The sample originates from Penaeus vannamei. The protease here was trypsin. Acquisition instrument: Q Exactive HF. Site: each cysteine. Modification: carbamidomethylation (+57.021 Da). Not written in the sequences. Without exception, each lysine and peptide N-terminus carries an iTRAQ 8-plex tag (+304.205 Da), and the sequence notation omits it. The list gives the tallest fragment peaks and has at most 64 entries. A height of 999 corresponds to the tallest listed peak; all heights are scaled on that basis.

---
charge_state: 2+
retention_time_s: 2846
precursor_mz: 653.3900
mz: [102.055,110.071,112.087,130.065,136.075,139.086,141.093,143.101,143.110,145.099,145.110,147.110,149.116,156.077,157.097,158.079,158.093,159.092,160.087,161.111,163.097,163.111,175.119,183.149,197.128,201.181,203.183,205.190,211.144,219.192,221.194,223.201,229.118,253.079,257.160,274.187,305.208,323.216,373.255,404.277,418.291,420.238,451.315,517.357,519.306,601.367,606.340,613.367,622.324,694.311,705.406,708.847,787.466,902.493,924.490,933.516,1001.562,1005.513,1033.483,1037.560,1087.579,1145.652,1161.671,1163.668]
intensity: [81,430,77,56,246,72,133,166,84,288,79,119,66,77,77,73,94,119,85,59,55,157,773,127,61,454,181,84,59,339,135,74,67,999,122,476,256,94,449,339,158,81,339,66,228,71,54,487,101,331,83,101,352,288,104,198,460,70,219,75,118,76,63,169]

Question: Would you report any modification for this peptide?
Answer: Nope.

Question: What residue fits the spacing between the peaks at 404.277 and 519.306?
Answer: The spacing of 115.029 matches aspartate (D), whose residue mass is 115.027.

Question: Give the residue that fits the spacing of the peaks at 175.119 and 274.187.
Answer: The gap is 99.068, which matches valine (V), residue mass 99.068.

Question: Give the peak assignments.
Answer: y1 (175.12); y2 (274.19); y3 (373.26); y5 (601.37); y7 (787.47); y8 (902.49); b1 (404.28); b2 (519.31); b3 (606.34); b4 (705.41); b6 (933.52); y1-NH3 (158.09); y2-NH3 (257.16); R-NH3 immonium (112.09)

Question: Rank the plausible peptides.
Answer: VDSVLDVVR
Confidence: firm

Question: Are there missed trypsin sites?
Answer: No, none.